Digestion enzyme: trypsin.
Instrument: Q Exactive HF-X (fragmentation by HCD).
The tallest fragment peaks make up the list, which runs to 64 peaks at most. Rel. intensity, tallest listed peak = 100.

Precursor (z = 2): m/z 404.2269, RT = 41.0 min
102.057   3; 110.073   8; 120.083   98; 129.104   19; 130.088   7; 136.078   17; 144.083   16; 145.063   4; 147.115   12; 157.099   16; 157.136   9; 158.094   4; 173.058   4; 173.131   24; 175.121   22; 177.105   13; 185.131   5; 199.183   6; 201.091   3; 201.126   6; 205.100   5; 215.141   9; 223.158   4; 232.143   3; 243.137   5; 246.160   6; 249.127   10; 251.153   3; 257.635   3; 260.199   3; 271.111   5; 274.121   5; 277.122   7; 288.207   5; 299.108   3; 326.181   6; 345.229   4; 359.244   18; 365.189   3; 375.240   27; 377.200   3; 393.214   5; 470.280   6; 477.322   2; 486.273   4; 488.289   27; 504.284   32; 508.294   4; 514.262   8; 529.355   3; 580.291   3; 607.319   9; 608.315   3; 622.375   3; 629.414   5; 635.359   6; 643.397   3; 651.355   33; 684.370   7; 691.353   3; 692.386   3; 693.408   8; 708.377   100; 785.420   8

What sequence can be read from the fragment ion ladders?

The precursor ion (m/z 404.2269, charge 2+) has a neutral mass of 806.439 Da.

y ladder from the C-terminus, baseline water + proton = 19.018:
y1 175.121: +156.103 = R
y2 288.207: +113.086 = L/I
y3 375.240: +87.033 = S
y4 504.284: +129.044 = E
y5 651.355: +147.071 = F
y6 708.377: +57.022 = G
Step from the final y ion to the whole peptide (MH+): 99.07 = V

The sequence assigned to this spectrum is VGFESLR, and its computed mass is 806.429 Da. Note that the steps do not separate L from I.

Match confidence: confident
Assignments:
  102.057 immonium E
  120.083 immonium F
  129.104 a(2)+
  157.099 b(2)+
  158.094 y(1)-NH3+
  173.131 int SL-CO
  175.121 y(1)+
  177.105 int GF-CO
  201.126 int SL
  205.100 int GF
  249.127 int FE-CO
  277.122 int FE
  288.207 y(2)+
  326.181 y(5)++
  375.240 y(3)+
  486.273 y(4)-H2O+
  504.284 y(4)+
  651.355 y(5)+
  691.353 y(6)-NH3+
  708.377 y(6)+